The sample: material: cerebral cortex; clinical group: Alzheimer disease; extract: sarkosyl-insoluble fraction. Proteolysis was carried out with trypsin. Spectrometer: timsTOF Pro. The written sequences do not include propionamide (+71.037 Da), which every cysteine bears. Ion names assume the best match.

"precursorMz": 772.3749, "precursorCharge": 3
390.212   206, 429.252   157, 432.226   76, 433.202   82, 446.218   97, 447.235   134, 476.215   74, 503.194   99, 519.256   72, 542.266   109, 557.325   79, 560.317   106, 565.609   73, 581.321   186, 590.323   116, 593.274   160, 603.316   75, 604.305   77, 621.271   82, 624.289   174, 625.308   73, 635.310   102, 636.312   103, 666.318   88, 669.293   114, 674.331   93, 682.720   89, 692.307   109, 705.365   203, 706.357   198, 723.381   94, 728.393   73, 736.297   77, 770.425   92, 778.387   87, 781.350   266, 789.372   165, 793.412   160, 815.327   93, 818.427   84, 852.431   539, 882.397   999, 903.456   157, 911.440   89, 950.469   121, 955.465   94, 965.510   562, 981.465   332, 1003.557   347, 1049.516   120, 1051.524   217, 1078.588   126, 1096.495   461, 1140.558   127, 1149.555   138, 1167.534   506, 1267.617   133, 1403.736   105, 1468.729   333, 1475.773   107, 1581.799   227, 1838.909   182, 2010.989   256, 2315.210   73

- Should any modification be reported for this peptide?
  Negative.

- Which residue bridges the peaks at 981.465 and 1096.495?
  The peaks are 115.030 apart, matching aspartate (D) with residue mass 115.027.

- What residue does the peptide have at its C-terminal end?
  K (lysine).

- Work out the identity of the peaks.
  390.21 y3 | 429.25 b4 | 519.26 y4 | 666.32 y5 | 781.35 y6 | 882.40 y7 | 981.47 y8 | 1049.52 b9 | 1096.50 y9 | 1167.53 y10

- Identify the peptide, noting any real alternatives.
  * ALMLCEGLFVADVTDFEGWK | secure, 99%
Probably mixed in: HIPDEIFLLTAEQIAQEVSEQHLSQGR/4 at m/z 772.90, with 560.32 y5 | 965.51 b8 | 1078.59 b9 | 1581.80 y14 | 2010.99 y18